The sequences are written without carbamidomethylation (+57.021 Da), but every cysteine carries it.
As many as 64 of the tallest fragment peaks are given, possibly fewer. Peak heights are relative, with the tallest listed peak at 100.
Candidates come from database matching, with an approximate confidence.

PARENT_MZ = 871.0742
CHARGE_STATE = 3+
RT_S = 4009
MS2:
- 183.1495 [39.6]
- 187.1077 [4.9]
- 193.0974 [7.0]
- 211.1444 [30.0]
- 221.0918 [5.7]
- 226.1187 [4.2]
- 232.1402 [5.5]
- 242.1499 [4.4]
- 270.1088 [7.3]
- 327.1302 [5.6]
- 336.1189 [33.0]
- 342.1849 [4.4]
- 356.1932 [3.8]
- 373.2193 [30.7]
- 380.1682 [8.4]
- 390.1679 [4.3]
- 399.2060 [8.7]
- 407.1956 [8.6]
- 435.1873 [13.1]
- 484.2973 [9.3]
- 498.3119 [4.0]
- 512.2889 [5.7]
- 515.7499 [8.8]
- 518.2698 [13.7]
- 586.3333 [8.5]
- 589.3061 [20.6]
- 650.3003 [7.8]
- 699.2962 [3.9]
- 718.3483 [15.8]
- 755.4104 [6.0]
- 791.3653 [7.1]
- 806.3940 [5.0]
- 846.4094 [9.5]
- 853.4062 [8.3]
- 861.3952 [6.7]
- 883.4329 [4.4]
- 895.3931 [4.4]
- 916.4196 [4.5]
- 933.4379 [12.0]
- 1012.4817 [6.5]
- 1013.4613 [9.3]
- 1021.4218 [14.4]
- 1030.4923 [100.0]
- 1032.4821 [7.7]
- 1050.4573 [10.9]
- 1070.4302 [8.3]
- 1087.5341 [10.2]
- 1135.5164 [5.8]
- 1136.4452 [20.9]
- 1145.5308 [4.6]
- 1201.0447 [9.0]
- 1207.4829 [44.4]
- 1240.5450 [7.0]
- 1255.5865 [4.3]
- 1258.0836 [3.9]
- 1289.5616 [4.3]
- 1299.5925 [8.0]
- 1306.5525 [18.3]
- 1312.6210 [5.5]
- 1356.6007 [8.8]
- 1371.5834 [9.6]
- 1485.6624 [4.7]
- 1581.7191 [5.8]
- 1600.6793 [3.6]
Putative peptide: PLMGLGQADKDEGPGDPSQEAGTQGR - 99%
PTMs: none | Formula: C106H171N33O42S | Precursor error: +1.1 ppm | Matched intensity: 56% | Bond coverage: 17 of 25 | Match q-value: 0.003 | Source protein: Opioid growth factor receptor (Ogfr, Q99PG2) | Residues: 293-318 | Neutral mass: 2610.201 Da
Interpreted peaks: 183.1495 is a2 | 211.1444 is b2 | 232.1402 is y2 | 270.1088 is int PGD | 327.1302 is int GPGD | 342.1849 is b3 | 356.1932 is int GLGQ | 399.2060 is b4 | 484.2973 is a5 | 512.2889 is b5 | 515.7499 is y10^2 | 518.2698 is y5 | 589.3061 is y6 | 650.3003 is y13^2 | 718.3483 is y7 | 791.3653 is b16^2 | 846.4094 is y8 | 883.4329 is b9 | 916.4196 is y9-17 | 933.4379 is y9 | 1012.4817 is y10-18 | 1013.4613 is y10-17 | 1030.4923 is y10 | 1050.4573 is y21^2 | 1135.5164 is y23^2 | 1145.5308 is y11 | 1201.0447 is y24^2 | 1255.5865 is b12 | 1299.5925 is y13 | 1312.6210 is b13 | 1356.6007 is y14 | 1485.6624 is y15 | 1581.7191 is b16 | 1600.6793 is y16

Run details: The specimen is from Mus musculus. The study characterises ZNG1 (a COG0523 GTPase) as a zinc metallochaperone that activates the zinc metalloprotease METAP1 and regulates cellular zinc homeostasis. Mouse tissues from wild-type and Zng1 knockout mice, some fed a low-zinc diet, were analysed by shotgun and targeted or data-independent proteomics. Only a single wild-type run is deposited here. The sample: genotype: wild type. Proteins were proteolysed with trypsin. The method of fragmentation was HCD.